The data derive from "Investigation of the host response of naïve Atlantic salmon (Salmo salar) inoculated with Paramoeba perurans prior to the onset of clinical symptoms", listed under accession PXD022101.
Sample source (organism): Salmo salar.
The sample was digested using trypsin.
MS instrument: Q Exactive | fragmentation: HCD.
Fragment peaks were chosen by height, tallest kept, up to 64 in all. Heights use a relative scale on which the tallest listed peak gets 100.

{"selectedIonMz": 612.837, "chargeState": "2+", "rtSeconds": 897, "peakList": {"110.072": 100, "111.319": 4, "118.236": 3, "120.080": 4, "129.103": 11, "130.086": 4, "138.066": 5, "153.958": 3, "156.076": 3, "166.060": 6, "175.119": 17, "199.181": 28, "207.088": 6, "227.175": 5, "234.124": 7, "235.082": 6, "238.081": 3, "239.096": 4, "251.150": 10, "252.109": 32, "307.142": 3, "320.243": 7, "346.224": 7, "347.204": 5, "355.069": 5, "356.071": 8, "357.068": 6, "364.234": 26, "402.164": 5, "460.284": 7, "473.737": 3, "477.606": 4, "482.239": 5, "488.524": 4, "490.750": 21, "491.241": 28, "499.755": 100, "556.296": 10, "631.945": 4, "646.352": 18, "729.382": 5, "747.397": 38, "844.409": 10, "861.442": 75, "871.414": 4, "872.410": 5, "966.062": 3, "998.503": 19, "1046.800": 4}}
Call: IIHNTGEITAR (0.99)
PTMs: none; Chemical formula: C52H89N17O17; Explained intensity: 81%; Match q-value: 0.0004; Source protein: Cadherin-15 (LOC106587258, A0A1S3PTJ3); Position in protein: 439-449; Species: Salmo salar; Residues whose order the peaks leave open: G6-E7, T9-A10
Fragment annotation:
- 110.072: imm. H
- 175.119: y1
- 199.181: a2
- 227.175: b2
- 251.150: IH internal
- 252.109: HN internal
- 346.224: b3-H2O
- 347.204: y3
- 364.234: b3
- 402.164: NTGE internal
- 460.284: y4
- 490.750: y9-H2O++
- 491.241: y9-NH3++
- 499.755: y9++
- 556.296: y10++
- 646.352: y6
- 729.382: y7-H2O
- 747.397: y7
- 844.409: y8-NH3
- 861.442: y8
- 998.503: y9